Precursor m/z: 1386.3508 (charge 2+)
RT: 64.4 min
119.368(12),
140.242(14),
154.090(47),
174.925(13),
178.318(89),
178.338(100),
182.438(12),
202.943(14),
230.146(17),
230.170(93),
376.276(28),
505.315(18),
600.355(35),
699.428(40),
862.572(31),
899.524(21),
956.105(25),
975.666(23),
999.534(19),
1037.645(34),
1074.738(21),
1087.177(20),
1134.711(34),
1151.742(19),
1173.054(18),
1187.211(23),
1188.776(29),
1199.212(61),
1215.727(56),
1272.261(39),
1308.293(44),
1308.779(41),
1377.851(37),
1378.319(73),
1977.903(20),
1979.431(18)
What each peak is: y1 (376.276), y2 (505.315), y3 (862.572), y4 (975.666), y5 (1074.738), y6 (1188.776), b4 (600.355), b5 (699.428), b7 (999.534), precursor-NH3 2+ (1377.851), intact tag (230.170)
Ranking:
* (+229.16)-IGAEVYHNLK(+229.16)NVIK(+229.16)EK(+229.16) (prob. 99%)
Intensity explained: 30% | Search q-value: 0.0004 | Source protein: Alpha-enolase (ENO1, P06733) | Protein positions: 184-199

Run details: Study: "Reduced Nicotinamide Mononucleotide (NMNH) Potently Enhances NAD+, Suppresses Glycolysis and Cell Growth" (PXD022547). Sample from Homo sapiens. Sample conditions: material: cultured cells. Digestion: trypsin. MS/MS on Orbitrap Fusion Lumos, fragmentation by HCD.